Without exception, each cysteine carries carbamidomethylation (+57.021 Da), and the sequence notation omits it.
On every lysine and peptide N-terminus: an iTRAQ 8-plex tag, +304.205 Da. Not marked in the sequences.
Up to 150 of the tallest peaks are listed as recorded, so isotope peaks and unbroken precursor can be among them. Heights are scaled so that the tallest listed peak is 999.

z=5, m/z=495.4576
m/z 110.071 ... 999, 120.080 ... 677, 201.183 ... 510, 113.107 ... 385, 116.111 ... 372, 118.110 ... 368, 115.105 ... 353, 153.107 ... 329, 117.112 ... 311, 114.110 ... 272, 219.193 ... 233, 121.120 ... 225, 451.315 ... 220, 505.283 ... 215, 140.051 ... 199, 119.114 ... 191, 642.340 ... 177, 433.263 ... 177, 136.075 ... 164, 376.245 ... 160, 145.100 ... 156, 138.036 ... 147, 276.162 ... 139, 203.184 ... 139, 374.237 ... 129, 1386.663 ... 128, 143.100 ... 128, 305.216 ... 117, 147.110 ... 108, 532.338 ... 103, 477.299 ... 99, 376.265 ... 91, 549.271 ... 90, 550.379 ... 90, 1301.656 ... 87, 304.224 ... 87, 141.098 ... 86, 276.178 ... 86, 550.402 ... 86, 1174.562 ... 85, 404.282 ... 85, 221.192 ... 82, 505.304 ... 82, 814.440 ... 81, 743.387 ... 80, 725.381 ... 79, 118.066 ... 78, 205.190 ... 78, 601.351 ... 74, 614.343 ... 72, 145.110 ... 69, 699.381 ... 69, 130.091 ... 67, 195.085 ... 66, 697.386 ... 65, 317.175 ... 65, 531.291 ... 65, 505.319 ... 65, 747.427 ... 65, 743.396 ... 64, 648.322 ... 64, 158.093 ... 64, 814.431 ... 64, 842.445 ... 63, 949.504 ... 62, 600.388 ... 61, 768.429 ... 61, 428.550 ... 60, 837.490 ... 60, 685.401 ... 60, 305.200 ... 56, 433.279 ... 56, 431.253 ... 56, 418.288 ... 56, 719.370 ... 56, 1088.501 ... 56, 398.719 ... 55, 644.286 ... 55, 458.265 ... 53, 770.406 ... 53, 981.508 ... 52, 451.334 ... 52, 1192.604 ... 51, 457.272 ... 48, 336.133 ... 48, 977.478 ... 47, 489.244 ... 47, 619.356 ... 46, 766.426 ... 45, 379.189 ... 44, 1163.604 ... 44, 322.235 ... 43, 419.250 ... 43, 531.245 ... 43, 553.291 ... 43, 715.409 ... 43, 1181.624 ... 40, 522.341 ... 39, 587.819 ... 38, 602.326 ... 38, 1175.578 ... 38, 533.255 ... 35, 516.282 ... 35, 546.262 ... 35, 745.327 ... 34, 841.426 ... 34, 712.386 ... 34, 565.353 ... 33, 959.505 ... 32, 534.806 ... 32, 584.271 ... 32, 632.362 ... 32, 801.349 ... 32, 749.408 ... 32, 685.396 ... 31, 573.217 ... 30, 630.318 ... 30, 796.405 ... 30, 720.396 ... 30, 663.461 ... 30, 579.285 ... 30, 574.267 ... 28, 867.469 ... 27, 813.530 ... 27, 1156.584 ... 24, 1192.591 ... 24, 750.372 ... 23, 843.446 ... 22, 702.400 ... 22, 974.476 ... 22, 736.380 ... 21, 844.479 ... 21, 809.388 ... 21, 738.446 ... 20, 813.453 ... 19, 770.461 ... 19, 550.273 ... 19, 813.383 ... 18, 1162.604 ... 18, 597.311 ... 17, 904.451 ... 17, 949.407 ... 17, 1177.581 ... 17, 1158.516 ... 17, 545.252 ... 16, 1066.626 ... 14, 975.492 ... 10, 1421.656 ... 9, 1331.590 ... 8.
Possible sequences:
  AEHTAYQSHGIFFDNK (secure, 99%)
Mods: only the fixed ones; Calculated monoisotopic mass: 2472.2647 Da; Cleavages seen: 12 of 15; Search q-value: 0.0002; Measured neutral mass: 2472.252 Da; Residues the ladder does not order: H9-G10, F12-D14
Identified fragments: 451.32 = y1, 565.35 = y2, 376.25 = b1, 505.28 = b2, 642.34 = b3, 743.40 = b4, 814.44 = b5, 977.48 = b6, 489.24 = b6(2+), 553.29 = b7(2+), 1192.60 = b8, 1386.66 = b10, 750.37 = b11(2+), 725.38 = b4-H2O, 796.41 = b5-H2O, 398.72 = b5-H2O(2+), 959.51 = b6-H2O, 1174.56 = b8-H2O, 477.30 = a2, 614.34 = a3, 110.07 = immonium H, 136.08 = immonium Y, 113.11 = reporter ion, 114.11 = reporter ion, 115.11 = reporter ion, 116.11 = reporter ion, 117.11 = reporter ion, 118.11 = reporter ion, 119.11 = reporter ion, 121.12 = reporter ion

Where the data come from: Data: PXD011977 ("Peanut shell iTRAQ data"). The material is from Arachis hypogaea. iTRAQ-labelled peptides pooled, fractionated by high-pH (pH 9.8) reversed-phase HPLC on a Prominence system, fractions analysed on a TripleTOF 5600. The sample: run type: fraction series; material: shell; extract: high-pH reversed-phase peptide fraction; itraq channels: mixed treatment conditions. Enzyme: trypsin. Mass spectrometer used: TripleTOF 5600.